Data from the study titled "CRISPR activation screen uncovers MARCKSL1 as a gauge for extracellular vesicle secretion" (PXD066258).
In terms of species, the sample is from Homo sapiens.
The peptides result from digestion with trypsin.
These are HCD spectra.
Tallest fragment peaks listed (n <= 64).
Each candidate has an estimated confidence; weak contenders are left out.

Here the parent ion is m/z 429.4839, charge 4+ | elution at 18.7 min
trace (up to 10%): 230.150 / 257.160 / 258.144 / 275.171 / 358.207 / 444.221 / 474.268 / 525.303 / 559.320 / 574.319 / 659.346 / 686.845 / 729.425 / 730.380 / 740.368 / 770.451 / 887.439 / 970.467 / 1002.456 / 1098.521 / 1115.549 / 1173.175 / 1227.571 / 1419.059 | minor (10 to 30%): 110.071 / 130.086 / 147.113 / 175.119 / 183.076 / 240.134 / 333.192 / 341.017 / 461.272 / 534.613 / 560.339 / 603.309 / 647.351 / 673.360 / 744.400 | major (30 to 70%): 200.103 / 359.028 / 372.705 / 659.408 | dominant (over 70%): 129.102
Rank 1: LTKEKLDFHEAQQK, probability 0.99
Calculated monoisotopic mass: 1713.9050 Da
Intensity explained: 41%
Backbone bonds with an ion: 10 of 13
Species: Homo sapiens
Residues the ladder does not order: T2-K3, E4-K5, A11-Q12
Fragment ions: {"129.102": "y1-H2O", "147.113": "y1", "130.086": "y1-NH3", "534.613": "y13+++", "110.071": "Imm-H", "603.309": "y5", "258.144": "y2-NH3", "444.221": "y7++", "686.845": "y11++", "474.268": "y4", "275.171": "y2", "257.160": "y2-H2O", "740.368": "y6", "1115.549": "y9", "887.439": "y7", "1002.456": "y8", "1098.521": "y9-NH3"}